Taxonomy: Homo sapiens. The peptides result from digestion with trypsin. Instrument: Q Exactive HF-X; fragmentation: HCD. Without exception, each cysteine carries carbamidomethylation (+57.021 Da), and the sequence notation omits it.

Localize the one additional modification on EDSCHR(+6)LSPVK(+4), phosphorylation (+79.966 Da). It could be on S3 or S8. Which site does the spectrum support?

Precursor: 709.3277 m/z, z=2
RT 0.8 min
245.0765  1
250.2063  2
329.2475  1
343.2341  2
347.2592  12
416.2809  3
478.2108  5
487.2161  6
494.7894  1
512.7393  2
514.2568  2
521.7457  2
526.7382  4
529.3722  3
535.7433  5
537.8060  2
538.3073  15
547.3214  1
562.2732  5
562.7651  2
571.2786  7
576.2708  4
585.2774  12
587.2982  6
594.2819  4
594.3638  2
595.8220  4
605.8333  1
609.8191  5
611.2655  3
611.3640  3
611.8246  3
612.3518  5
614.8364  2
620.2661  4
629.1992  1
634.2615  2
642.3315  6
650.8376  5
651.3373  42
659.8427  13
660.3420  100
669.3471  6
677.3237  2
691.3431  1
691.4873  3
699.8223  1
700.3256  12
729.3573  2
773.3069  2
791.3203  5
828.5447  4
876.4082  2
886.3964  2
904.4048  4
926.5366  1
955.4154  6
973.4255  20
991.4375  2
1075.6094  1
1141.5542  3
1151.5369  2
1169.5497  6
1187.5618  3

The ion evidence from y4 at 514.2568, b6 at 791.3203 and b7 at 904.4048 matches a modified S8 and not a modification on S3. site: S8 | peptide: EDSCHR(+6)LS(ph)PVK(+4).

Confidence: 0.90
Identified fragments: 245.0765 [b2] | 250.2063 [y2] | 329.2475 [y3-H2O] | 347.2592 [y3] | 416.2809 [y4-H3PO4] | 487.2161 [b8-H3PO4²⁺] | 494.7894 [y8-H3PO4²⁺] | 514.2568 [y4] | 535.7433 [b9-H3PO4²⁺] | 538.3073 [y9-H3PO4²⁺] | 585.2774 [b10-H3PO4²⁺] | 587.2982 [y9²⁺] | 595.8220 [y10-H3PO4²⁺] | 629.1992 [b5] | 634.2615 [b10²⁺] | 660.3420 [p-H3PO4²⁺] | 691.4873 [y6-H3PO4] | 700.3256 [p-H2O²⁺] | 773.3069 [b6-H2O] | 791.3203 [b6] | 828.5447 [y7-H3PO4] | 876.4082 [a7] | 886.3964 [b7-H2O] | 904.4048 [b7] | 973.4255 [b8-H3PO4] | 1075.6094 [y9-H3PO4] | 1169.5497 [b10-H3PO4]